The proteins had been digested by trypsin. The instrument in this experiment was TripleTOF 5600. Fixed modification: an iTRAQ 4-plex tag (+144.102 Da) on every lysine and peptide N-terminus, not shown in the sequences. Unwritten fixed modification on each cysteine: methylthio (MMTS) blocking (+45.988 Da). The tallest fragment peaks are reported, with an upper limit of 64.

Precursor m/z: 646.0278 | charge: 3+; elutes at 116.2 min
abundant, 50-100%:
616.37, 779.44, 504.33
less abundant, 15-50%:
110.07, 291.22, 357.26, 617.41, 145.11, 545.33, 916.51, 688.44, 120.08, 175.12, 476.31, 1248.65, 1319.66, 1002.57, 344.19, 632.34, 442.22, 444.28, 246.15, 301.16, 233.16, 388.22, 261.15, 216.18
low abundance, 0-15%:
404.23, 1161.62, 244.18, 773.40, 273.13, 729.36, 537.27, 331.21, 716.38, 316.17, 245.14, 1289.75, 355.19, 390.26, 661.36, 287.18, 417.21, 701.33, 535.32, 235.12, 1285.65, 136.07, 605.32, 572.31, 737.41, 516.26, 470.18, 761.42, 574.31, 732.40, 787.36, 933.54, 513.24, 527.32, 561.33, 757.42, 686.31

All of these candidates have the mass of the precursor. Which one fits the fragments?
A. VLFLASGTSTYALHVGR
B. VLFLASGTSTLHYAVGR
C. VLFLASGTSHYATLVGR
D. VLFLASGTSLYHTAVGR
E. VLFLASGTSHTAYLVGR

VLFLASGTSHYATLVGR, labeled C.

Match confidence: 99%
Peak identities: y6 (616.37) | y7 (779.44) | b3 (504.33) | Imm-H (110.07) | b2 (357.26) | b4 (617.41) | intact tag (145.11) | y5 (545.33) | y8 (916.51) | b5 (688.44) | Imm-F (120.08) | y1 (175.12) | y12 (1248.65) | y13 (1319.66) | b9-H2O (1002.57) | a1 (216.18) | y11 (1161.62) | b1 (244.18) | y3 (331.21) | Imm-Y (136.07) | y7-H2O (761.42) | b8 (933.54) | y5-H2O (527.32)